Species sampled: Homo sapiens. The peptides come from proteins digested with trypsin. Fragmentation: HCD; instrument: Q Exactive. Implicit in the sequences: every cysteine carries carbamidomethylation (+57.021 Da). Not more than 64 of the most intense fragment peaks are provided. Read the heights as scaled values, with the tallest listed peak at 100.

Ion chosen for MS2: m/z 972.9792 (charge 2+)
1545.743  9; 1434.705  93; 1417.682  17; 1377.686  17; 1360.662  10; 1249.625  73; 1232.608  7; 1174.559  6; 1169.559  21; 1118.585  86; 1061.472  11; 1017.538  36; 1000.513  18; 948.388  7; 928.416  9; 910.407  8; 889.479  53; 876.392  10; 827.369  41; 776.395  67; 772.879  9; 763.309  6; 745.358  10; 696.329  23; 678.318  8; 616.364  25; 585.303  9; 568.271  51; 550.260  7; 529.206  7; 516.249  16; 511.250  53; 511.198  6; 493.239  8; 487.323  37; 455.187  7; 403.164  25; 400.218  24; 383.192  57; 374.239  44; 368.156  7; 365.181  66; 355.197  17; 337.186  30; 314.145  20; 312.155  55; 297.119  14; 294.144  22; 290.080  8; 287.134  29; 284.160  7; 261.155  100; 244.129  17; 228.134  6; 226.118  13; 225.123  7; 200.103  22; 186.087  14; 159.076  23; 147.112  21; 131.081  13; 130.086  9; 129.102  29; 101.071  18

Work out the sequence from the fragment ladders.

At charge 2+, a precursor m/z of 972.9792 gives a neutral mass of 1943.944 Da.

y series read C-terminus first; origin at water plus a proton (19.018):
y1 147.112: +128.094 = K
y2 261.155: +114.043 = N
y3 374.239: +113.084 = L/I
y4 487.323: +113.084 = L/I
y5 616.364: +129.041 = E
y6 776.395: +160.031 = C(+57.02)
y7 889.479: +113.084 = L/I
y8 1017.538: +128.059 = Q
y9 1118.585: +101.047 = T
y10 1249.625: +131.040 = M
y11 1377.686: +128.061 = Q
y12 1434.705: +57.019 = G
Taking the last y ion from MH+ leaves 510.25 = residues not identified by this step

Series: b; read from: N-terminus; start: a proton (1.007):
b ion 225.123: +224.116 = residues not identified by this step
b ion 312.155: +87.032 = S
b ion 383.192: +71.037 = A
b ion 511.250: +128.058 = Q
b ion 568.271: +57.021 = G
b ion 696.329: +128.058 = Q
b ion 827.369: +131.040 = M
b ion 928.416: +101.047 = T
b ion 1169.559: +241.143 = a mass that would fit L/I + Q

These singly charged ions give only part of the sequence: [gap 224.116]SAQGQMTQLCELLNK. Read L as L or I.

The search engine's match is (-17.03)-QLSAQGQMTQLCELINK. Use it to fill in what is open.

- (-17.03)-QL: calculated 224.116, observed 224.116
The whole peptide comes to 1943.944 Da, against 1943.944 measured.

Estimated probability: 99%
Matched peaks:
ion	m/z
immonium Q	101.071
y1-H2O	129.102
y1-NH3	130.086
internal-SA-CO	131.081
y1	147.112
internal-SA	159.076
internal-QG	186.087
internal-AQ	200.103
b2	225.123
internal-IN	228.134
y2-NH3	244.129
y2	261.155
a3	284.160
internal-SAQ	287.134
internal-CE	290.080
b3-H2O	294.144
b3	312.155
internal-QGQ	314.145
a4	355.197
b4-H2O	365.181
y3	374.239
b4	383.192
internal-LSAQ	400.218
internal-LCE	403.164
y4	487.323
b5-H2O	493.239
b5	511.250
internal-LCEL	516.249
b6-H2O	550.260
b6	568.271
y5	616.364
b7-H2O	678.318
b7	696.329
y13-H2O^2+	772.879
y6	776.395
b8	827.369
y7	889.479
b9-H2O	910.407
b9	928.416
y8-NH3	1000.513
y8	1017.538
y9	1118.585
b11	1169.559
y10-NH3	1232.608
y10	1249.625
y11-NH3	1360.662
y11	1377.686
y12-NH3	1417.682
y12	1434.705
y13-NH3	1545.743